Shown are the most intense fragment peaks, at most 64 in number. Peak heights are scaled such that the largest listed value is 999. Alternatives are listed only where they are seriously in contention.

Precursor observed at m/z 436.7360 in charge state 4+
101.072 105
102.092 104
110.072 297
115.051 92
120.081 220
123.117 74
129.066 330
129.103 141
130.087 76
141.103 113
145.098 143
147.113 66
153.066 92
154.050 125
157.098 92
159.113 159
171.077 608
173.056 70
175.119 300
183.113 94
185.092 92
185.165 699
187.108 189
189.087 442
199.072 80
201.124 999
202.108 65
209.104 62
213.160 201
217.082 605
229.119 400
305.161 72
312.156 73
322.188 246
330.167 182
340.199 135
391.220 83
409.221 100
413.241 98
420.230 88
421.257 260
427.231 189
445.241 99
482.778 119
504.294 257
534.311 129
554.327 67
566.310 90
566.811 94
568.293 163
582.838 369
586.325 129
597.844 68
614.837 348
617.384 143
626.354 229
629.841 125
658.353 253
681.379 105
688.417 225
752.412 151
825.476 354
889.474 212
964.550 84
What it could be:
#1 TDLVSPK[GG]HALM[Oxidation]VFR	0.99
Modified residues: a diglycine remnant of ubiquitin on K7 and oxidation on M11
Formula: C77H126N22O22S
Error: +0.6 ppm
Intensity explained: 50%
Bonds covered: 12 of 13
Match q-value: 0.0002
From protein: Sphingomyelin phosphodiesterase 4 (SMPD4, Q9NXE4)
Location: 494-507
Protein's organism: Homo sapiens
Order taken from the database: T1-D2
Labelled peaks: 110.07 (H immonium); 120.08 (F immonium); 175.12 (y1+); 189.09 (a2+); 199.07 (b2-H2O+); 217.08 (b2+); 305.16 (y2-NH3+); 312.16 (b3-H2O+); 322.19 (y2+); 330.17 (b3+); 409.22 (internal SPK[GG]-H2O); 413.24 (y7-CH4SO++); 421.26 (y3+); 427.23 (internal SPK[GG]); 445.24 (y7++); 504.29 (y4-CH4SO+); 534.31 (y8-CH4SO++); 566.31 (y8++); 566.81 (y8++ 13C); 568.29 (y4+); 582.84 (y9-CH4SO++); 614.84 (y9++); 626.35 (y10-CH4SO++); 658.35 (y10++); 681.38 (y5+); 688.42 (y6-CH4SO+); 752.41 (y6+); 825.48 (y7-CH4SO+); 889.47 (y7+)

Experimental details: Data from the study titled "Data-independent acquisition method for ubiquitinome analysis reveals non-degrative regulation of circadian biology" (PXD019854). The sample derives from Homo sapiens. Experimental condition: strain: U2OS; material: cells; treatment: MG132 (proteasome inhibitor); dose: 10 µM; time: 4 h; medium: DMEM with 10% fetal bovine serum; extract: diGly (K-ε-GG) antibody enrichment; fraction: pool P1. The digesting enzyme was trypsin. Instrument: Q Exactive; fragmentation: HCD.